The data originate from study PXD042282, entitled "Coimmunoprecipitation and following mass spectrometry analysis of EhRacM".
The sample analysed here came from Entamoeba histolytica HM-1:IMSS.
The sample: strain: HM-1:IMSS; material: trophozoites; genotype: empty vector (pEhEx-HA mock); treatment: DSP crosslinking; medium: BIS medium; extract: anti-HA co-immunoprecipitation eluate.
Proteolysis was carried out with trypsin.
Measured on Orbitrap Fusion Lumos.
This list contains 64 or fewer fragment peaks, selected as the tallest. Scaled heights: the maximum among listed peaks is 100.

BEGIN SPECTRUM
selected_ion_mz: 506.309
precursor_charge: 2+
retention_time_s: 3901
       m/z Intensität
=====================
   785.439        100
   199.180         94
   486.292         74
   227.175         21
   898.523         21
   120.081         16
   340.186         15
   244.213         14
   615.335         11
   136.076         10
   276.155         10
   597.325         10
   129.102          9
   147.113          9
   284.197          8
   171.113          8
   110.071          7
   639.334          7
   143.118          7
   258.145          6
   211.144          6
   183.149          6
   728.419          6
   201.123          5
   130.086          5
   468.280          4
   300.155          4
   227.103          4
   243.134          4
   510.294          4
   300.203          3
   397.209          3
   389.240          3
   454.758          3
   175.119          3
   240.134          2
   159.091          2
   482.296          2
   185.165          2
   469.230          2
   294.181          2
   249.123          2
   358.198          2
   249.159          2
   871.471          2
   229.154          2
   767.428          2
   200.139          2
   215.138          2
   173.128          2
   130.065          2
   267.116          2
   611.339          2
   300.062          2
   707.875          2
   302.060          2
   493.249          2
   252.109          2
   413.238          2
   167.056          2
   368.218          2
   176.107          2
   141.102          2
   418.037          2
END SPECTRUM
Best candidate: LLGLEPLEK
Conf.: 99%
Modified residues: none
Molecular formula: C47H82N10O14
Bond coverage: 8 of 8
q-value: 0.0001
Measured neutral mass: 1010.603 Da
Residues the ladder does not order: none
Annotated peaks:
129.102: y1-H2O
130.086: y1-NH3
143.118: internal LG-CO
147.113: y1
171.113: internal LG
183.149: internal PL-CO
199.180: a2
211.144: internal PL
215.138: internal LE-CO
227.103: internal EP
227.175: b2
243.134: internal LE
258.145: y2-H2O
276.155: y2
284.197: b3
300.155: internal GLE
340.186: internal LEP
389.240: y3
397.209: internal GLEP
413.238: internal LGLE
468.280: y4-H2O
469.230: internal EPLE
486.292: y4
597.325: y5-H2O
615.335: y5
728.419: y6
767.428: y7-H2O
785.439: y7
898.523: y8